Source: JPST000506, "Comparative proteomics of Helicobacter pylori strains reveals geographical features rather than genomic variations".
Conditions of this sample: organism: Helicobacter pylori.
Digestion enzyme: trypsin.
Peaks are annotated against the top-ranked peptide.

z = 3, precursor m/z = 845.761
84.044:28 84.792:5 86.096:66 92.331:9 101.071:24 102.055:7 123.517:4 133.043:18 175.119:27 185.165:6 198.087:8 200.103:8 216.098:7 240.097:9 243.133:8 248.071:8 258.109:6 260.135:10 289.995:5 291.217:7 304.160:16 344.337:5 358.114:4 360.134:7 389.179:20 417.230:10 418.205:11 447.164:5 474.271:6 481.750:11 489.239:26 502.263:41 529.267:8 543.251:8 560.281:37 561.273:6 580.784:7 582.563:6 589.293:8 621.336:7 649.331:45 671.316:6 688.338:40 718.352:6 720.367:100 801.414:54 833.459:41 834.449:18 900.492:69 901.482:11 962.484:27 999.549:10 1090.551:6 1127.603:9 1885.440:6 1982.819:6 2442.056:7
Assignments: {"y1": 175.119, "y2": 304.160, "y3": 418.205, "y4": 489.239, "y5": 560.281, "y6": 688.338, "y7": 801.414, "y8": 900.492, "y9": 999.549, "y10": 1127.603, "b1": 260.135, "b2": 389.179, "b3": 502.263, "b4": 649.331, "b5": 720.367, "b6": 833.459, "b7": 962.484, "b8": 1090.551, "y5-NH3": 543.251, "y6-NH3": 671.316, "a3": 474.271, "a4": 621.336, "internal QS-H2O": 198.087, "internal AQ": 200.103, "internal QS": 216.098, "internal EQ-H2O": 240.097, "internal EL": 243.133, "internal SC[+57.0215]": 248.071, "internal EQ": 258.109, "internal C[+57.0215]AQ": 360.134, "internal QSC[+57.0215]A": 447.164, "immonium E-H2O": 84.044, "immonium L/I": 86.096, "immonium Q": 101.071, "immonium E": 102.055, "immonium C(cam)": 133.043}
Interpretation: [+144.1021]-DELFALEQSC[+57.0215]AQVVLQAANER
Probability: 0.99
Modified residues: an iTRAQ 4-plex tag on the N-terminus and carbamidomethylation on C10 | Formula: C105[13C]3H175N30[15N]O37S | Calculated mass: 2534.2557 Da | Backbone bonds with an ion: 18 of 20 | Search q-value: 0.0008